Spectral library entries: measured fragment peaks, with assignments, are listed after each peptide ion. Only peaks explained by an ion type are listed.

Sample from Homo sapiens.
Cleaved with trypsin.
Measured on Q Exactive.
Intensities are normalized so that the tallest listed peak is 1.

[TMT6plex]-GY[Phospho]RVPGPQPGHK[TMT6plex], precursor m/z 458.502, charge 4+
• 110.072  0.05 imm(H)
• 155.082  0.01 internal PG
• 216.043  0.02 imm(Y(ph))
• 226.118  0.02 internal PQ
• 257.172  0.12 y2^2+
• 285.682  0.03 y3^2+
• 334.210  0.12 y4^2+
• 376.279  0.38 y1
• 380.193  0.04 internal PGPQ
• 470.238  0.69 b6^2+
• 513.338  0.21 y2
• 523.803  0.08 y8^2+
• 570.359  0.12 y3
• 582.793  1.00 b8^2+
• 659.830  0.28 b10^2+
• 667.412  0.33 y4
Estimated probability: 99%

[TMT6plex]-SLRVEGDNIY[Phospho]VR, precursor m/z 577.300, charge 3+
• 175.119  0.12 y1
• 216.042  0.09 imm(Y(ph))
• 293.699  0.08 b3^2+
• 493.779  1.00 b7^2+
• 517.217  0.20 y3
• 550.800  0.36 b8^2+
• 569.365  0.22 b3-NH3
• 607.343  0.45 b9^2+
• 728.857  0.50 b10^2+
• 744.344  0.70 y5
Estimated probability: 99%